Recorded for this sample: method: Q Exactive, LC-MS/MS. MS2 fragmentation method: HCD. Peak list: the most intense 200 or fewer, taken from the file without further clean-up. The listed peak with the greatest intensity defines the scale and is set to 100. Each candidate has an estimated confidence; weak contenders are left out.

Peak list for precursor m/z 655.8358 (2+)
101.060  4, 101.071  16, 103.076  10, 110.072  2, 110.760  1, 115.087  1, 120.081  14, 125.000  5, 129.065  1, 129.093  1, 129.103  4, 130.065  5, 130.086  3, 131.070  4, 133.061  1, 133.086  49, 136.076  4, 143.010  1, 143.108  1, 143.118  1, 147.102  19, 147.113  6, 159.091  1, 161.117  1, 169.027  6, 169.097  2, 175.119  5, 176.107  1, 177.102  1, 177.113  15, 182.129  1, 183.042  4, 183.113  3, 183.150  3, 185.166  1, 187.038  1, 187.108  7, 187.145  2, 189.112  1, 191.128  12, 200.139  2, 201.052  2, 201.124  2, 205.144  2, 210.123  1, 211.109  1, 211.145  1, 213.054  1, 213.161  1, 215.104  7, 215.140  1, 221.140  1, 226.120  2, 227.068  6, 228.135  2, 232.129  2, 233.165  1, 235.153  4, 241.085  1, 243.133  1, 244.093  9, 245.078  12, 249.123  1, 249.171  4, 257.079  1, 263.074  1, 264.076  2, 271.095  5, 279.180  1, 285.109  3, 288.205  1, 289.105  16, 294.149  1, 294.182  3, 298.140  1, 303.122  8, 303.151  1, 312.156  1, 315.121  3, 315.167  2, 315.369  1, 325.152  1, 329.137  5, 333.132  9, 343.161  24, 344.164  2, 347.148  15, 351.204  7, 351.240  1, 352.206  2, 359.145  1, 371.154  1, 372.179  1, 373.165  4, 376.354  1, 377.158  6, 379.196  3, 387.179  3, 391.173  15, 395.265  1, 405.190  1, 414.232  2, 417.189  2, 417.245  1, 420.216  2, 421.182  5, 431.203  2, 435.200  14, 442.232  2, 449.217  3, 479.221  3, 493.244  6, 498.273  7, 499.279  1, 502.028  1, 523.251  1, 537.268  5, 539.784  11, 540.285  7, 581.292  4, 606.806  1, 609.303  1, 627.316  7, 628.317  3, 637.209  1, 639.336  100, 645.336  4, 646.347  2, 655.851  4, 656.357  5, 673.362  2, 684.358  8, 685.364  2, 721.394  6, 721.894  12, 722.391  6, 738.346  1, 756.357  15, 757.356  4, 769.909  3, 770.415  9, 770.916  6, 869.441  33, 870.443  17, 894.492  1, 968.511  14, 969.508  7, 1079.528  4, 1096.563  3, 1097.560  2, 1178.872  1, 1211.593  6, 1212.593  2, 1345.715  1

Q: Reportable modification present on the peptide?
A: No, there is none to report.

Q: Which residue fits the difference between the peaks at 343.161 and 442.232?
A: The two peaks differ by 99.071; this matches valine (V), residue mass 99.068.

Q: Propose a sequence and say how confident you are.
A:
1. VDQVLEEFGFK - 99%

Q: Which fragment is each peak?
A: y(7) at 869.44, b(3) at 343.16, y(7) 13C at 870.44, imm(Q) at 101.07, y(6) at 756.36, y(8) at 968.51, imm(F) at 120.08, y(9)-H2O^2 at 539.78, b(6) at 684.36, y(9)-H2O^2 13C at 540.29, y(8) 13C at 969.51, a(2) at 187.11, y(3) at 351.20, y(5) at 627.32, y(4) at 498.27, b(2) at 215.10, y(1) at 147.11, y(10) at 1211.59, y(6) 13C at 757.36, y(1)-H2O at 129.10, y(5) 13C at 628.32, y(9) at 1096.56, y(2) at 294.18, y(1)-NH3 at 130.09, b(4) at 442.23, a(3) at 315.17, b(3) 13C at 344.16, y(9) 13C at 1097.56, b(6) 13C at 685.36, y(10) 13C at 1212.59, y(3) 13C at 352.21, y(6)-H2O at 738.35, b(3)-H2O at 325.15, y(5)-H2O at 609.30, y(4) 13C at 499.28, int. LEE at 372.18

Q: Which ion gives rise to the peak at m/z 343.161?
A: Peak at m/z 343.161, assigned b(3): the first 3 residues (VDQ), charge 1+.

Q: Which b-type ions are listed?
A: b2, b3, b4 and b6.

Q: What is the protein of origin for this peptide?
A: Peroxisomal bifunctional enzyme (EHHADH, Q08426), residues 505 to 515.

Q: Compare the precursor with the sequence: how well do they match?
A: That is an error of +1.2 ppm, since the calculated m/z is 655.8350.